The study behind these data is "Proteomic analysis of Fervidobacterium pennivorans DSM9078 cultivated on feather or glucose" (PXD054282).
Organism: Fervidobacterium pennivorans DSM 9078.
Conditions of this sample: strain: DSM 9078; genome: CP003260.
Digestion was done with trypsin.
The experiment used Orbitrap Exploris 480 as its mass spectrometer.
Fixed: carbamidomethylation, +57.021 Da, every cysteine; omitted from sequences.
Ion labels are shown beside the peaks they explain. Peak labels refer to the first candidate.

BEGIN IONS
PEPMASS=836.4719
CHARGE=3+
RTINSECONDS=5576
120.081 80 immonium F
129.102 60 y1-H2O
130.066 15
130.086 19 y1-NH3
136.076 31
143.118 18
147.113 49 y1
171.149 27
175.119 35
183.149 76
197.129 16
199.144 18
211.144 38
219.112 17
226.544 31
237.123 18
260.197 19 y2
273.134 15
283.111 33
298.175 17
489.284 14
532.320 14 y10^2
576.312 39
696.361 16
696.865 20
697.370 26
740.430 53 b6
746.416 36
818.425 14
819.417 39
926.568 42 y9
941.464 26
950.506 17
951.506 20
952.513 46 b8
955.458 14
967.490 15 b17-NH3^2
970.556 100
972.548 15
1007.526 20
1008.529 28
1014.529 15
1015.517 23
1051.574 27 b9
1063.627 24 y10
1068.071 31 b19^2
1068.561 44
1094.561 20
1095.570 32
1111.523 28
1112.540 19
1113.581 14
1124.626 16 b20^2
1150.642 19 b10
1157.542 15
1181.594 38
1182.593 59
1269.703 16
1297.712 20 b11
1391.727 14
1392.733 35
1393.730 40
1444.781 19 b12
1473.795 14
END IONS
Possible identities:
- LLRELDPDVVFFHGPQSLALLK (90%)
Bonds covered: 10 of 21
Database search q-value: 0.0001
Protein match: Glycosyltransferase (Ferpe_0109, H9U9S8)
Position in protein: 89-110